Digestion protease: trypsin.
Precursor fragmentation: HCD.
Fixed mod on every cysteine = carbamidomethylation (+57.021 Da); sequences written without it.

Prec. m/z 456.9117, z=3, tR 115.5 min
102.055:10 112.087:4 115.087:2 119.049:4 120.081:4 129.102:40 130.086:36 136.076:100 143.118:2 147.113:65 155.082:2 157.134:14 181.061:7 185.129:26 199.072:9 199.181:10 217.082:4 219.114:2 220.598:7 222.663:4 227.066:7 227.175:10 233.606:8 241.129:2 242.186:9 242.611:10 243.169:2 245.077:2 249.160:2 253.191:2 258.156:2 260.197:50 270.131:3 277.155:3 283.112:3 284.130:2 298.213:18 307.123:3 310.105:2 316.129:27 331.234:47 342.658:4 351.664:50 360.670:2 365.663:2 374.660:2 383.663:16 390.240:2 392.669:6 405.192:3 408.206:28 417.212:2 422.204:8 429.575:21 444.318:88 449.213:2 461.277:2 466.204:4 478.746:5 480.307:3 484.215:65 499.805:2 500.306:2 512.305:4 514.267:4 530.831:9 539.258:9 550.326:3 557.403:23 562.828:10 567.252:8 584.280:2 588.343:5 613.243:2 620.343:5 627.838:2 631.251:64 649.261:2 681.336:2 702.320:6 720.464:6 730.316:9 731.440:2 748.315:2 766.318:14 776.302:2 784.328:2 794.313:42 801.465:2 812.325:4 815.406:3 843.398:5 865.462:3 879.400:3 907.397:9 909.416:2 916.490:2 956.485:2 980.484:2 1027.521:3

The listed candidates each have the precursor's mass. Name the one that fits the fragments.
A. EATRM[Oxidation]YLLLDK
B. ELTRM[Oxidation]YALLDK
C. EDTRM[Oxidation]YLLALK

C
Matched b and y ions by option: 2 for A, 2 for B and 13 for C.

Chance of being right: 99%
Peak annotations: Y immonium (136.076), y4 (444.318), b4-H2O (484.215), y1 (147.113), b5-H2O (631.251), y2 (260.197), y3 (331.234), b6-H2O (794.313), y1-H2O (129.102), y1-NH3 (130.086), b5-H2O 2+ (316.129), internal LA (185.129), y5 (557.403), internal LLA (298.213), internal LA-CO (157.134), a1 (102.055), y9 2+ (562.828), b4-H2O 2+ (242.611), internal LL (227.175), internal LL-CO (199.181), y9-CH4SO 2+ (530.831), y2-H2O (242.186), b7-H2O (907.397), b2-H2O (227.066), y6 (720.464), y10 2+ (620.343), y10-CH4SO 2+ (588.343), b6 (812.325), a2 (217.082), y8 2+ (512.305), y4 2+ (222.663), R-NH3 immonium (112.087), internal TRM[Oxidation] (405.192), y8-CH4SO 2+ (480.307), internal YL (277.155), b2 (245.077), internal YLLA (461.277), internal YL-CO (249.160), internal YLL (390.240), b5 (649.261), a6 (784.328), internal TR (258.156), y2-NH3 (243.169)